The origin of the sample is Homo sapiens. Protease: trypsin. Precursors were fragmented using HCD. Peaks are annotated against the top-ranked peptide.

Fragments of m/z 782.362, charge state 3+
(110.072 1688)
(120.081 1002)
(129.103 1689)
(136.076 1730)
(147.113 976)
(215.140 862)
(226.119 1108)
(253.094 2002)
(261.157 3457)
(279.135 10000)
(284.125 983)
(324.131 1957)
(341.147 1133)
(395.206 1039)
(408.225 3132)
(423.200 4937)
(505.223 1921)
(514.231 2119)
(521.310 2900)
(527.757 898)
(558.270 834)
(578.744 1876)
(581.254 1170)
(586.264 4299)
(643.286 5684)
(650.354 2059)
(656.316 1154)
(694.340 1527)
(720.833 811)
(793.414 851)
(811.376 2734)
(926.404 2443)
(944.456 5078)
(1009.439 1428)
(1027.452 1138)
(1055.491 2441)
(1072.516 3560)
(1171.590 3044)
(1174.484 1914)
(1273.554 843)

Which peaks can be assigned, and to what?
643.286 is b6; 944.456 is y7; 423.200 is b4; 586.264 is b5; 1072.516 is y8; 261.157 is y2; 408.225 is y3; 1171.590 is y9; 521.310 is y4; 811.376 is b8; 926.404 is b9; 1055.491 is y8-NH3; 514.231 is b10++; 650.354 is y5; 253.094 is b2; 324.131 is b3; 505.223 is b10-H2O++; 1174.484 is b11; 578.744 is b11-H2O++; 136.076 is imm Y; 129.103 is y1-H2O; 110.072 is imm H; 1009.439 is b10-H2O; 1027.452 is b10; 341.147 is int(GPAD); 226.119 is int(GPA); 395.206 is a4; 120.081 is imm F; 284.125 is int(PAD); 147.113 is y1; 527.757 is y8-H2O++; 1273.554 is b12; 558.270 is a5

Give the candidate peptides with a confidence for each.
HDAVYGPADTM[+15.9949]VQYMELFNK, 99%

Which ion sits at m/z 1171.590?
What appears at m/z 1171.590 is y9, namely the last 9 residues (VQYMELFNK), charge 1+.

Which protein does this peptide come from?
Mediator of RNA polymerase II transcription subunit 20 (MED20, Q9H944), residues 180 to 199.